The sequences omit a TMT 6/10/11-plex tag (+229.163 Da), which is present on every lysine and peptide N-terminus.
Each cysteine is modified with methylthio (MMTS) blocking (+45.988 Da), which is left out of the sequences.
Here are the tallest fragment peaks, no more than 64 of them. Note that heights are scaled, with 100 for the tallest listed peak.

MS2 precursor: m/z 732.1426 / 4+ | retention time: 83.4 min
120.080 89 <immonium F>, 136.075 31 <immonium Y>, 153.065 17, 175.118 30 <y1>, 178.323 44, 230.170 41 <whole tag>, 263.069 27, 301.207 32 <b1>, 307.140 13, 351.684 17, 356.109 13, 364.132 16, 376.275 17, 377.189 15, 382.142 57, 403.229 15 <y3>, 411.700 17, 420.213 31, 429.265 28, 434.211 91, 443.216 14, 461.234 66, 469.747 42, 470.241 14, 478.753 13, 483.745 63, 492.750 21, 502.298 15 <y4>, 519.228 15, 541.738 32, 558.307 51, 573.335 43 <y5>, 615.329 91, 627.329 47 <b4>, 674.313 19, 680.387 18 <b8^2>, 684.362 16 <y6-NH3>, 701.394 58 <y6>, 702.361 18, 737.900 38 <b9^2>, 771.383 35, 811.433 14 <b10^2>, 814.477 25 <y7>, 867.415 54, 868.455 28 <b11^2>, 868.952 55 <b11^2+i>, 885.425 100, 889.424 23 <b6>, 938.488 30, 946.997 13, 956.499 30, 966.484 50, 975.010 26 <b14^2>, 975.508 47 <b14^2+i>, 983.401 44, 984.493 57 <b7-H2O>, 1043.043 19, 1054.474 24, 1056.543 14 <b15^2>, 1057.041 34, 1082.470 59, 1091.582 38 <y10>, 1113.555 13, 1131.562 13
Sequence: APNDFN[+0.9840]LKDFNVGGYIQAVLDR - 0.98
PTMs: deamidation on N6
Precursor error: -0.9 ppm
Bond coverage: 15 of 21
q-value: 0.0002
Measured neutral mass: 2924.541 Da
Stretches of unproven order: P2-D4, F5-N6, L7-K8, L20-D21

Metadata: Sample source (organism): Mus musculus. Recorded for this sample: strain: C57BL/6J; material: quadriceps muscle; extract: TiO2 phosphopeptide enrichment (acetyl-lysine flow-through); sex: female; mixed groups: young, aged, aged + Corylin, pooled reference. The digest was prepared with trypsin. Instrument used: Orbitrap Fusion Lumos.